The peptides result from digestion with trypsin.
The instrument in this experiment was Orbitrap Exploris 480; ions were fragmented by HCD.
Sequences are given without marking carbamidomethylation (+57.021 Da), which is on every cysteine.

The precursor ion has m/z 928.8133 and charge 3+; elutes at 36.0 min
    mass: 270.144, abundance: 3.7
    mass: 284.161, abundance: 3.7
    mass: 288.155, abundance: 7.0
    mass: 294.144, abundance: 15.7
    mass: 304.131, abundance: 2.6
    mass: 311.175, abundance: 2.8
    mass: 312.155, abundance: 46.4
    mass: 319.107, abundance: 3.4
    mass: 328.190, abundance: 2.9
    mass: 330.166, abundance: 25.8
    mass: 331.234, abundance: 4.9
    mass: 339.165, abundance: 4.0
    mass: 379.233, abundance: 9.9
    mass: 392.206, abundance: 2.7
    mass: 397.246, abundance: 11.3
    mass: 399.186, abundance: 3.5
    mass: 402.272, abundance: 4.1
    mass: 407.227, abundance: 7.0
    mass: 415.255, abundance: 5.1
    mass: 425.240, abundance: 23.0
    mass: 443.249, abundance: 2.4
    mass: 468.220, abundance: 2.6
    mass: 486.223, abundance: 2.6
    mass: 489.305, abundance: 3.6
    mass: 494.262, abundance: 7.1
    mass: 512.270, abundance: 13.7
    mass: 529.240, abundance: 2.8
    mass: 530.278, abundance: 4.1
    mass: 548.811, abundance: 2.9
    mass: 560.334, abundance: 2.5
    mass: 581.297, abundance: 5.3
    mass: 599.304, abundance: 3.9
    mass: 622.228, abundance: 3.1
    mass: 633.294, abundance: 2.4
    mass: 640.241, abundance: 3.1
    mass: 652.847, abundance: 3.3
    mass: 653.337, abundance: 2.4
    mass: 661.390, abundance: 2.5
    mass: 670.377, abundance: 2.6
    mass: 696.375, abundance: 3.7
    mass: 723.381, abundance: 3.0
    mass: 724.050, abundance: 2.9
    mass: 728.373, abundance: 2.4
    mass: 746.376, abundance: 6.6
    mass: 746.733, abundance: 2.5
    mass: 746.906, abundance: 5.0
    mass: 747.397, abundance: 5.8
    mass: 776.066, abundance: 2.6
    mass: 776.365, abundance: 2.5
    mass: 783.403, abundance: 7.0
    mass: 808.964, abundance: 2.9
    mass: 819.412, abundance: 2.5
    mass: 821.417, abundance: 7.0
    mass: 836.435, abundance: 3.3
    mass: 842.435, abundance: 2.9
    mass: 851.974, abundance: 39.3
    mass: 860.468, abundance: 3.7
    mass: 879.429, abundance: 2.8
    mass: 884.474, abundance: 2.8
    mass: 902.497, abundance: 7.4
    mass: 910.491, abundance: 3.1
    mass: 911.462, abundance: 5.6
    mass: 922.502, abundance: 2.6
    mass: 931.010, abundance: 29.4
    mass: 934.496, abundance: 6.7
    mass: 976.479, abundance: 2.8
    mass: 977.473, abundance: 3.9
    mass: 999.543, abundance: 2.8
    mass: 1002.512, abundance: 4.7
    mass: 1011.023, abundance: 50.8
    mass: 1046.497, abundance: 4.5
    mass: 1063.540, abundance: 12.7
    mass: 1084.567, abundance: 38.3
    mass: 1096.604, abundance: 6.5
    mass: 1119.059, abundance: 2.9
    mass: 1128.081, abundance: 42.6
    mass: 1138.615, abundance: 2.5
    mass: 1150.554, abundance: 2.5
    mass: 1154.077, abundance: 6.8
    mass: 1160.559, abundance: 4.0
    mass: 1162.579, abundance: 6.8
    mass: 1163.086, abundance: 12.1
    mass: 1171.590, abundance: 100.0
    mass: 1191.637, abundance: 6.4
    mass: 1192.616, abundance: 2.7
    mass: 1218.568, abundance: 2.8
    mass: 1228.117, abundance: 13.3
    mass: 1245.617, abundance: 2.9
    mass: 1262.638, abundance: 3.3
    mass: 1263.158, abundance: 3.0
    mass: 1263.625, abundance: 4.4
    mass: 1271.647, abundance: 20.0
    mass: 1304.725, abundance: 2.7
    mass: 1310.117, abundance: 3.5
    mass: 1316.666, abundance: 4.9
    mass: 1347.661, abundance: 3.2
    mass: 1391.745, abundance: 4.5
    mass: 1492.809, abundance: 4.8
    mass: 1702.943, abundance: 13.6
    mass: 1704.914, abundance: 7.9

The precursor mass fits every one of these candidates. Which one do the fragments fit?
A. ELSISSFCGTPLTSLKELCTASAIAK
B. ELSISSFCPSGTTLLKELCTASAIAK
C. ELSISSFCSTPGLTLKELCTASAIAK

Choice A (ELSISSFCGTPLTSLKELCTASAIAK). Matched b and y ion counts: 27 for A, 20 for B and 20 for C.

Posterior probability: 99%
Peak assignments: 331.234 [y3+]; 402.272 [y4+]; 489.305 [y5+]; 560.334 [y6+]; 661.390 [y7+]; 821.417 [y8+]; 934.496 [y9+]; 1063.540 [y10+]; 1191.637 [y11+]; 1304.725 [y12+]; 1391.745 [y13+]; 696.375 [y13++]; 1492.809 [y14+]; 746.906 [y14++]; 1702.943 [y16+]; 851.974 [y16++]; 902.497 [y17++]; 931.010 [y18++]; 1011.023 [y19++]; 1084.567 [y20++]; 1128.081 [y21++]; 1171.590 [y22++]; 1228.117 [y23++]; 1271.647 [y24++]; 330.166 [b3+]; 443.249 [b4+]; 530.278 [b5+]; 922.502 [y18-NH3++]; 1002.512 [y19-NH3++]; 1119.059 [y21-H2O++]; 1162.579 [y22-H2O++]; 1163.086 [y22-NH3++]; 1262.638 [y24-H2O++]; 312.155 [b3-H2O+]; 425.240 [b4-H2O+]; 512.270 [b5-H2O+]; 599.304 [b6-H2O+]; 746.376 [b7-H2O+]; 415.255 [a4+]; 270.144 [internal SIS-H2O]; 288.155 [internal SIS]; 319.107 [internal CGT]